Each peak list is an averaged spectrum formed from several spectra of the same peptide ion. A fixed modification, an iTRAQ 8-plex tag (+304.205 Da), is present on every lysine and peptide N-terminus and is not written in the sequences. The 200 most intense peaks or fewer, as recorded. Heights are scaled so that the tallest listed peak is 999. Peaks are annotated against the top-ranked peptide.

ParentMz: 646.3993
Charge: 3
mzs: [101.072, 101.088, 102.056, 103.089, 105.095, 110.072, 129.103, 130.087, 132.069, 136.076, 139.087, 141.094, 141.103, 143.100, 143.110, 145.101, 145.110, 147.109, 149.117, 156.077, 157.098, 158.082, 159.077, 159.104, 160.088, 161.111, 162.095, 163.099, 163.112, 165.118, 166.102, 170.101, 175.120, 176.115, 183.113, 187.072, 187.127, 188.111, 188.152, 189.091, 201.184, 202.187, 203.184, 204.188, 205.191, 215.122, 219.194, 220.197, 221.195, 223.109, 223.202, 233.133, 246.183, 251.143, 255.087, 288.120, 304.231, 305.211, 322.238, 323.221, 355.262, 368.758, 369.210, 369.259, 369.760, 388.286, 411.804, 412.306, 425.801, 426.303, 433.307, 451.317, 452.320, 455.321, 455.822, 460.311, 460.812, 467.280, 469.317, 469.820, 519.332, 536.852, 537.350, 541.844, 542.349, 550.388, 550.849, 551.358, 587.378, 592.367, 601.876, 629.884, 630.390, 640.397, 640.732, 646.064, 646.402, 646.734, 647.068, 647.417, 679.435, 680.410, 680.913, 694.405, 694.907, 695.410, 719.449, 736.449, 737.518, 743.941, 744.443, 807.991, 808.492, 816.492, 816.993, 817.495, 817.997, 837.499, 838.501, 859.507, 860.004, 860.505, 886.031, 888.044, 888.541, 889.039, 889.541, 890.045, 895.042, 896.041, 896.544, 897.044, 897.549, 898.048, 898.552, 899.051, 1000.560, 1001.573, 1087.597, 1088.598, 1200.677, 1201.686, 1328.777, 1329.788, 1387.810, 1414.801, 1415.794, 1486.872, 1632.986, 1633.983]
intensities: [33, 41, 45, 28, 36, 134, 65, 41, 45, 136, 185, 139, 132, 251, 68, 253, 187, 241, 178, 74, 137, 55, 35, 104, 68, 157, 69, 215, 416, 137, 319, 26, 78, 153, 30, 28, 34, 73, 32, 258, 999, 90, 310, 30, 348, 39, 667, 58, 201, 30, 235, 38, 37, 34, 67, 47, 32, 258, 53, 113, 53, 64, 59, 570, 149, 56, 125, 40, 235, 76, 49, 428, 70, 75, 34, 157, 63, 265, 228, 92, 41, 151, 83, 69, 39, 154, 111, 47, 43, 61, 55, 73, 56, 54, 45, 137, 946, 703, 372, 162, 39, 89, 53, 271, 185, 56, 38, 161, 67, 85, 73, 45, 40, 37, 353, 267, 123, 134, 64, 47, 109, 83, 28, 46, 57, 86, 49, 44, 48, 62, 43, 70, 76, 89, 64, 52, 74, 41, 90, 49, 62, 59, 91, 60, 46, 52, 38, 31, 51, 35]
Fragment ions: [(451.317, "y1 +K"), (550.388, "y2 +V"), (679.435, "y3 +E"), (736.449, "y4 +G"), (837.499, "y5 +T"), (1000.560, "y6 +Y"), (1087.597, "y7 +S"), (1200.677, "y8 +L"), (737.518, "b1 +K"), (369.259, "b1(2+)"), (425.801, "b2(2+) +L"), (469.317, "b3(2+) +S"), (550.849, "b4(2+) +Y"), (629.884, "b6(2+) +TG"), (1387.810, "b7 +E"), (694.405, "b7(2+)"), (1486.872, "b8 +V"), (743.941, "b8(2+)"), (433.307, "y1-H2O"), (460.311, "b3-H2O(2+)"), (541.844, "b4-H2O(2+)"), (592.367, "b5-H2O(2+)"), (640.397, "precursor-H2O(3+)"), (646.402, "precursor(3+)"), (288.120, "TGE internal"), (102.056, "E immonium"), (136.076, "Y immonium"), (305.211, "whole tag"), (369.760, "b1(2+)+i"), (426.303, "b2(2+)+i"), (452.320, "y1+i"), (460.812, "b3-H2O(2+)+i"), (469.820, "b3(2+)+i"), (542.349, "b4-H2O(2+)+i"), (551.358, "b4(2+)+i"), (630.390, "b6(2+)+i"), (640.732, "precursor-H2O(3+)+i"), (646.734, "precursor(3+)+i"), (647.068, "precursor(3+)+2i"), (694.907, "b7(2+)+i"), (695.410, "b7(2+)+2i"), (744.443, "b8(2+)+i"), (838.501, "y5+i"), (1001.573, "y6+i"), (1088.598, "y7+i"), (1201.686, "y8+i")]
Call: KLSYTGEVK [secure]
Molecular formula: C67[13C]21H149N20[15N]3O24
Monoisotopic mass: 1936.1761 Da
Share of listed intensity explained: 37%
Order taken from the database: none

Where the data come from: The sample analysed here came from Escherichia coli. Fragment ions were generated by HCD.